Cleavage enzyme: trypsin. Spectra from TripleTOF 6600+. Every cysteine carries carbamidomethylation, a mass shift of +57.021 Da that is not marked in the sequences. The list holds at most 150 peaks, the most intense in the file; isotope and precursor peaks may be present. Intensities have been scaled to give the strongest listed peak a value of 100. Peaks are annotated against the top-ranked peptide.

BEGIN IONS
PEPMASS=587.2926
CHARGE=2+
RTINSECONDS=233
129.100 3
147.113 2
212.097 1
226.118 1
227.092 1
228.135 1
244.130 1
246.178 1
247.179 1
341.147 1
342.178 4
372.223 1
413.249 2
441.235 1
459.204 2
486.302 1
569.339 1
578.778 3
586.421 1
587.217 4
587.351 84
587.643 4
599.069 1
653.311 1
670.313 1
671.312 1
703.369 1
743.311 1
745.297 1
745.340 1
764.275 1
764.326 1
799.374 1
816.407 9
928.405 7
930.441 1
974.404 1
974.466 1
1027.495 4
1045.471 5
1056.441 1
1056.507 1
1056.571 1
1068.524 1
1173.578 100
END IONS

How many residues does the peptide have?
Residues: 10.

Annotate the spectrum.
mz,ion
147.113,y1
226.118,b2-H2O
244.130,b2
246.178,y2
341.147,b3-NH3
578.778,precursor-NH3^2+
671.312,b6
799.374,y7-NH3
816.407,y7
928.405,b8
930.441,y8
1045.471,y9
1173.578,precursor

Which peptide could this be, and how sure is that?
KDNPSEQEVK [firm]

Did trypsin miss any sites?
Cleavage did not occur after K1; the total is 1.

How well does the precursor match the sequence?
Calc. m/z 587.2909, error +2.8 ppm.

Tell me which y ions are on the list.
y1, y2, y7, y8 and y9.